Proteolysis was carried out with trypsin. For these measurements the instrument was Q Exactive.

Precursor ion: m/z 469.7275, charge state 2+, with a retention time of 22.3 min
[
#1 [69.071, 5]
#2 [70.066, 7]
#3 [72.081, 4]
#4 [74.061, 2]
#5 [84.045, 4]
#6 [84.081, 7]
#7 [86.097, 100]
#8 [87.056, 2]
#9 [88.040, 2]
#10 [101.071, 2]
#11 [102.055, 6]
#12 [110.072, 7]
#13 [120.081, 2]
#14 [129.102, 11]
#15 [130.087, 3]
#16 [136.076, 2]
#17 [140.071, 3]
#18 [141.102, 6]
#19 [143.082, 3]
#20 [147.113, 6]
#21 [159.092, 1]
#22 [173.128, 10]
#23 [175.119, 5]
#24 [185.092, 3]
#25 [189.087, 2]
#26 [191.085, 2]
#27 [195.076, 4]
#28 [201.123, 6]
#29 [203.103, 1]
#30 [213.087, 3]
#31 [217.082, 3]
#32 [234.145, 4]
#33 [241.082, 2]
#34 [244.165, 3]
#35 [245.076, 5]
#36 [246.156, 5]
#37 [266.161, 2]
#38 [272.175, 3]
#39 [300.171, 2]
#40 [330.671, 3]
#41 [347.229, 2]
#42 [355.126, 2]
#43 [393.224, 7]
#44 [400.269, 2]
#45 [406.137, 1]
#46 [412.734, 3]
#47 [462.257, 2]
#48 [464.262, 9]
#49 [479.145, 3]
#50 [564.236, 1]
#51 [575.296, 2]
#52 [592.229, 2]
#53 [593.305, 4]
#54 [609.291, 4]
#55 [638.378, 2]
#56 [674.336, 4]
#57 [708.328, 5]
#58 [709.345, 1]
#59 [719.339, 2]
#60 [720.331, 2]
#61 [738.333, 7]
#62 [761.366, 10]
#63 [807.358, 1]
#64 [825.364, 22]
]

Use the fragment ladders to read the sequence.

The precursor ion (m/z 469.7275, charge 2+) has a neutral mass of 937.440 Da.

y ions read from the C-terminal end; the starting point is water plus a proton (19.018):
y1 147.113: +128.095 = K
y2 234.145: +87.032 = S
y3 347.229: +113.084 = L/I
y4 462.257: +115.028 = D
y5 609.291: +147.034 = M(+15.99)
y6 738.333: +129.042 = E
y7 825.364: +87.031 = S
From the final y ion to the full peptide (MH+): 113.08 = L/I

With a proton (1.007) as the starting point, the b ladder from the N-terminus reads:
b2 201.123: +200.116 = a mass that would fit L/I + S, or T + V
b? 592.229: +391.106 = residues left unassigned
From the final b ion to the full peptide (MH+, water subtracted): 328.21 = residues left unassigned

The peptide in the match is ISEM[+15.9949]DISK, at 937.443 Da by calculation. The masses do not tell L from I, so that choice is not read from the ladders.

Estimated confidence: 0.99
Assignments:
mz,ion
147.113,y1
234.145,y2
347.229,y3
462.257,y4
609.291,y5
738.333,y6
825.364,y7
201.123,b2
592.229,b5
129.102,y1-H2O
130.087,y1-NH3
674.336,y6-CH4SO
761.366,y7-CH4SO
807.358,y7-H2O
173.128,a2
564.236,a5
189.087,internal SE-CO
217.082,internal SE
479.145,internal SEM[+15.9949]D
84.045,imm. E-H2O
84.081,imm. K-NH3
86.097,imm. L/I
88.040,imm. D
102.055,imm. E